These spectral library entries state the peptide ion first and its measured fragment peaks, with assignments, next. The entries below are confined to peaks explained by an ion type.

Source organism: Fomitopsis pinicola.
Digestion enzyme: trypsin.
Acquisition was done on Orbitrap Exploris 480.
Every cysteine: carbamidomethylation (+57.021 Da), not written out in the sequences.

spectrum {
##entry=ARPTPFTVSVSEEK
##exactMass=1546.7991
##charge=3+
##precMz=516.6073
|| m/z || intensity || label ||
|| 120.081 || 345 || immonium F ||
|| 129.102 || 429 || y1-H2O ||
|| 130.087 || 220 || y1-NH3 ||
|| 147.113 || 305 || y1 ||
|| 159.113 || 144 || internal-VS-CO ||
|| 187.108 || 173 || internal-VS ||
|| 211.116 || 100 || b2-NH3 ||
|| 217.082 || 132 || internal-SE ||
|| 228.146 || 125 || b2 ||
|| 258.145 || 208 || y2-H2O ||
|| 262.153 || 390 || b5^2 ||
|| 276.156 || 237 || y2 ||
|| 346.125 || 154 || internal-SEE ||
|| 377.205 || 133 || b7-H2O^2 ||
|| 386.207 || 135 || b7^2 ||
|| 408.233 || 134 || b4-H2O ||
|| 426.246 || 626 || b4 ||
|| 492.230 || 545 || y4 ||
|| 591.300 || 273 || y5 ||
|| 642.371 || 134 || a6 ||
|| 670.369 || 393 || b6 ||
|| 678.332 || 999 || y6 ||
|| 753.407 || 385 || b7-H2O ||
|| 771.421 || 281 || b7 ||
|| 777.403 || 217 || y7 ||
}
Est. probability: 0.99

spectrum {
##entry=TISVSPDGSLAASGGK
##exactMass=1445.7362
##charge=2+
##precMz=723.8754
|| m/z || intensity || label ||
|| 187.109 || 140 || y2-NH3 ||
|| 187.144 || 999 || a2 ||
|| 215.139 || 394 || b2 ||
|| 274.140 || 101 || internal-SVS ||
|| 284.160 || 358 || b3-H2O ||
|| 302.172 || 190 || b3 ||
|| 383.227 || 135 || b4-H2O ||
|| 419.225 || 103 || y5 ||
|| 480.246 || 177 || y11^2 ||
|| 490.263 || 135 || y6 ||
|| 747.400 || 107 || y9 ||
|| 862.431 || 109 || y10 ||
|| 959.481 || 728 || y11 ||
|| 1046.514 || 470 || y12 ||
|| 1145.575 || 118 || y13 ||
|| 1232.615 || 243 || y14 ||
}
Est. probability: 0.99

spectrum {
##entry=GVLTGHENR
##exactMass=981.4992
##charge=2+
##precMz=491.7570
|| m/z || intensity || label ||
|| 129.102 || 999 || a2 ||
|| 157.098 || 315 || b2 ||
|| 175.120 || 452 || y1 ||
|| 187.145 || 123 || internal-LT-CO ||
|| 215.140 || 110 || internal-LT ||
|| 270.181 || 92 || b3 ||
|| 278.133 || 183 || y4^2 ||
|| 289.162 || 155 || y2 ||
|| 357.172 || 290 || y6^2 ||
|| 413.712 || 296 || y7^2 ||
|| 555.264 || 162 || y4 ||
|| 612.286 || 498 || y5 ||
|| 713.336 || 765 || y6 ||
|| 808.410 || 110 || b8 ||
|| 826.418 || 348 || y7 ||
}
Est. probability: 0.99

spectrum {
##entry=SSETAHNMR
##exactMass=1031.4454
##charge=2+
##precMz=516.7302
|| m/z || intensity || label ||
|| 147.077 || 309 || a2 ||
|| 158.093 || 563 || y1-NH3 ||
|| 175.119 || 999 || y1 ||
|| 279.133 || 164 || y4^2 ||
|| 286.102 || 197 || b3-H2O ||
|| 314.651 || 174 || y5^2 ||
|| 420.203 || 664 || y3 ||
|| 420.695 || 189 || y7-H2O^2 ||
|| 473.216 || 205 || y8^2 ||
|| 557.257 || 434 || y4 ||
|| 628.298 || 547 || y5 ||
|| 729.344 || 410 || y6 ||
|| 858.388 || 240 || y7 ||
}
Est. probability: 0.99